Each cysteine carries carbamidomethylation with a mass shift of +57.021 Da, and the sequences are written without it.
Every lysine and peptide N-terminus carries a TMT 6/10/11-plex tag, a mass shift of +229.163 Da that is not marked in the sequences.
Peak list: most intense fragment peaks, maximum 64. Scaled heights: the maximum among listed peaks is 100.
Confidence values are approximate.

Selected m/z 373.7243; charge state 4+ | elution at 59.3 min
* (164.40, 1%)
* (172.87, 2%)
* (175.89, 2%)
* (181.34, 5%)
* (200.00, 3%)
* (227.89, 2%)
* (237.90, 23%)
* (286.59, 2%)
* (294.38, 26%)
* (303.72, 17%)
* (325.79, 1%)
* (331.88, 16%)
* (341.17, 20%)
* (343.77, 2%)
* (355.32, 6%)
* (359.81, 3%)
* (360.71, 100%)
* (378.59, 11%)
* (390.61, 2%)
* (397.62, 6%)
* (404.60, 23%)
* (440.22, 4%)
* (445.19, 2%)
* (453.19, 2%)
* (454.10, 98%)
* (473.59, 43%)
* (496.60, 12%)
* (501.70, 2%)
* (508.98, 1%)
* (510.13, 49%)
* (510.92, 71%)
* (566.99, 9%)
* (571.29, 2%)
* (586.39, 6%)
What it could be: {"FGHHVVIIGQR": "98%"}
PTMs: only the fixed ones
Molecular formula: C66[13C]4H111N20[15N]O15
Mass error: +0.5 ppm
Bond coverage: 5 of 10
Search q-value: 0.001
Source protein: 40S ribosomal protein S7 (PAPYR_4824, A0ABQ8UJ93)
Taxon: Paratrimastix pyriformis
Assignments: 454.10 [b6(2+)], 510.13 [b7(2+)], 473.59 [y4], 404.60 [b5(2+)], 378.59 [b8(3+)], 566.99 [b8(2+)], 586.39 [y5], 571.29 [b3]

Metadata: Taxonomy: Paratrimastix pyriformis. The sample: material: cells; tmt channels: differential centrifugation subcellular fractions (LOPIT). Proteolysis: trypsin. Recorded with CID fragmentation (instrument: Orbitrap Fusion). Expect fragment mass errors of up to 0.5 m/z.